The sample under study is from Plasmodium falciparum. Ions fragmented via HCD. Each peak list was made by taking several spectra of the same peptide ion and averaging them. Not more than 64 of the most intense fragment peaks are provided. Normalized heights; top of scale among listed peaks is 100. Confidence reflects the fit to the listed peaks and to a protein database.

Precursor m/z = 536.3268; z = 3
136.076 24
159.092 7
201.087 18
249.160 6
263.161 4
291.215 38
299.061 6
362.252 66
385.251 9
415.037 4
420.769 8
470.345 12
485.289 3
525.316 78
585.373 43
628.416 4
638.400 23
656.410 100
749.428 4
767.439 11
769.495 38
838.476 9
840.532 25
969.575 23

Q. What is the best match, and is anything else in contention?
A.
1. (itraq4)-LIVDAIAELYAK(itraq4) (secure, 99%)

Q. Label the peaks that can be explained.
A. 136.076 -> Y immonium | 201.087 -> AE internal | 263.161 -> y3++ | 291.215 -> y1+ | 362.252 -> y2+ | 470.345 -> b3+ | 525.316 -> y3+ | 585.373 -> b4+ | 628.416 -> a5+ | 638.400 -> y4+ | 656.410 -> b5+ | 749.428 -> y5-H2O+ | 767.439 -> y5+ | 769.495 -> b6+ | 838.476 -> y6+ | 840.532 -> b7+ | 969.575 -> b8+

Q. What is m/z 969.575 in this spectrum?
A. It is b8+ at m/z 969.575: the first 8 residues (LIVDAIAE), charge 1+.